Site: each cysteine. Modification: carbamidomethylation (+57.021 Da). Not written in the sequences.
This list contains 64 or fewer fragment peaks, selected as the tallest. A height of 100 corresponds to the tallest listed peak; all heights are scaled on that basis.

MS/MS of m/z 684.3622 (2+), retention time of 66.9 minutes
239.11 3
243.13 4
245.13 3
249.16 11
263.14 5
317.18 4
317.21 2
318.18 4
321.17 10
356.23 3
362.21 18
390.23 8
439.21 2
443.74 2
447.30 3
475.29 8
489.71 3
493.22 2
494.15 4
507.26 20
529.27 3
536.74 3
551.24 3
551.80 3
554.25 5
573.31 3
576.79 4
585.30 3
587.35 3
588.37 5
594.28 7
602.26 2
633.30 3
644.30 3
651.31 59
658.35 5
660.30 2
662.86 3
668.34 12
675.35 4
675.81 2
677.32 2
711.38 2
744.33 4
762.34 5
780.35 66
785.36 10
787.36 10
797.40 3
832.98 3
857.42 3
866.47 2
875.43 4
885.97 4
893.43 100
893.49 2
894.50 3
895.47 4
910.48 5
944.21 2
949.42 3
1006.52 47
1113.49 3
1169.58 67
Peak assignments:
  263.14 int VY
  362.21 b3
  475.29 b4
  507.26 y4
  576.79 y10-NH3 2+
  585.30 y10 2+
  588.37 b5
  594.28 y5
  633.30 y6-H2O
  651.31 y6
  675.35 p-H2O 2+
  762.34 y7-H2O
  780.35 y7
  875.43 y8-H2O
  893.43 y8
  1006.52 y9
  1169.58 y10
Top candidate: VVYLLEGSWSSK
Estimated probability: 99%
Modified residues: none; Molecular formula: C64H98N14O19; Mass error: -2.5 ppm; Share of listed intensity explained: 70%; Backbone bonds with an ion: 7 of 11; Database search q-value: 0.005; Neutral mass: 1366.710 Da; Residues whose order the peaks leave open: W9-K12

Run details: Digested with trypsin. What were the spectra measured on? timsTOF Pro.